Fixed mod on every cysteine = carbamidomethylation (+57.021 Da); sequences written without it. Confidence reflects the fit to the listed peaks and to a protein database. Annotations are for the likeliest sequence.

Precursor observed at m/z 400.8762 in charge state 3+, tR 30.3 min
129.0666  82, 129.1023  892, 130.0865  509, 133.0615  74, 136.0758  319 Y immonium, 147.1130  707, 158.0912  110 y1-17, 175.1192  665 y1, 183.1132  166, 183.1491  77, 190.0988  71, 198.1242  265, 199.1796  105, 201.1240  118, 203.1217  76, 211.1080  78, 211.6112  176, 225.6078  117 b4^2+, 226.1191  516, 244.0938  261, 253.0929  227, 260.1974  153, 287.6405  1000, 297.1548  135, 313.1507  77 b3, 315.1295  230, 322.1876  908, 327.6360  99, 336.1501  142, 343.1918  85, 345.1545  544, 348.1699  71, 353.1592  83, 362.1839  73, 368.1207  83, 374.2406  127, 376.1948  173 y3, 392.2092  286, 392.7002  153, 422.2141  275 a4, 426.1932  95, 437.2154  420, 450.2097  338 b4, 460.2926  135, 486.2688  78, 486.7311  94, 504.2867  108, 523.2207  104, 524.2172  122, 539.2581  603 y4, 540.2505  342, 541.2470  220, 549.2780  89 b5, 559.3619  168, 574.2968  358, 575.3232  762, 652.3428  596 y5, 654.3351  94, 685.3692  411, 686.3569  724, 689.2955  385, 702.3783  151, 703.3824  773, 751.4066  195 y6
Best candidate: PTNHVLYSNR [very high, 99%]
PTMs: none; Molecular formula: C52H81N17O16; Mass error: +1.7 ppm; Intensity explained: 20%; Bonds covered: 6 of 9; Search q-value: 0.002; Protein: Stress-induced-phosphoprotein 1 (HOP, Q5CCL7); Location: 35-44; Peptide ends: one end was not made by the enzyme; Residues the ladder does not order: P1-N3, S8-N9

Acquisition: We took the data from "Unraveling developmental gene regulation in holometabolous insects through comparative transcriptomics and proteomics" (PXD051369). Origin (species): Bombyx mori. Recorded for this sample: material: whole animal; time: egg, freshly laid (white); stage: egg. Proteolytic enzyme: trypsin. Peptides were fragmented with HCD and the spectra were recorded on Orbitrap Exploris 480.